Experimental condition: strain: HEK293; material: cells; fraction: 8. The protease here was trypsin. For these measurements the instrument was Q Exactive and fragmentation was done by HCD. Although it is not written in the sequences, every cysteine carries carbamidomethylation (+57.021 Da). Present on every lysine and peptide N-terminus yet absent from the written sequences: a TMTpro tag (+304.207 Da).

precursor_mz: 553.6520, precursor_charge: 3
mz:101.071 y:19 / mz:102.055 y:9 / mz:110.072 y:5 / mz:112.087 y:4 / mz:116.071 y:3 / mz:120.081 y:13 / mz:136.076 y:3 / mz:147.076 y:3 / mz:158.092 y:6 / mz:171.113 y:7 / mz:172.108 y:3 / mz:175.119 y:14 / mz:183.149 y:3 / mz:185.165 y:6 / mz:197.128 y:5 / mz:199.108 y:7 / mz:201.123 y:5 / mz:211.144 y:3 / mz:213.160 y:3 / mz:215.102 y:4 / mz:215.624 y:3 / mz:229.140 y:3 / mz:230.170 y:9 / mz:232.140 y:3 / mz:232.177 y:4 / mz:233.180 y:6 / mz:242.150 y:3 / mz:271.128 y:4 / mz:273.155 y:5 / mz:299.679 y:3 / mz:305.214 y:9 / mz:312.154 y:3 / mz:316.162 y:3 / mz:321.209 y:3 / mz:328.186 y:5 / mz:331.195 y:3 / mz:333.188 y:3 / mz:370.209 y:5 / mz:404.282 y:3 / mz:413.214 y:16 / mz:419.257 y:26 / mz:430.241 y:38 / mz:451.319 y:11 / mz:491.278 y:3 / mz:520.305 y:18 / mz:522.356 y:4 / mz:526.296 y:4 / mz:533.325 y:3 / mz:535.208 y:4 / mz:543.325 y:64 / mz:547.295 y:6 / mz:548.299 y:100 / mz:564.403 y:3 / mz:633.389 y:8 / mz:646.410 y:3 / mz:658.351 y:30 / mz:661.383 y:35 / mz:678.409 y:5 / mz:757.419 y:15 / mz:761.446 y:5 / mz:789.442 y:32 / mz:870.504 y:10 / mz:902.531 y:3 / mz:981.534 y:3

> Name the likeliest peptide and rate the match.
NELQLVDLPTGR
How sure: high, 99%

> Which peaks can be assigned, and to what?
101.071	immonium Q
102.055	immonium E
112.087	immonium R-NH3
158.092	y1-NH3
171.113	PT-CO internal
175.119	y1
183.149	LP-CO internal
185.165	LV-CO internal
199.108	PT internal
211.144	LP internal
213.160	LV internal
215.102	VD internal
215.624	y4++
232.140	y2
242.150	LQ internal
305.214	cleaved tag
316.162	y3-NH3
328.186	LVD internal
333.188	y3
370.209	y7-H2O++
413.214	y4-NH3
419.257	b1
430.241	y4
520.305	a2
526.296	y5-NH3
543.325	y5
548.299	b2
633.389	a3
658.351	y6
661.383	b3
757.419	y7
761.446	a4
789.442	b4
870.504	y8
902.531	b5
981.534	y9-NH3

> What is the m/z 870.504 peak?
That's y8 at m/z 870.504, in other words the last 8 residues (LVDLPTGR), charge 1+.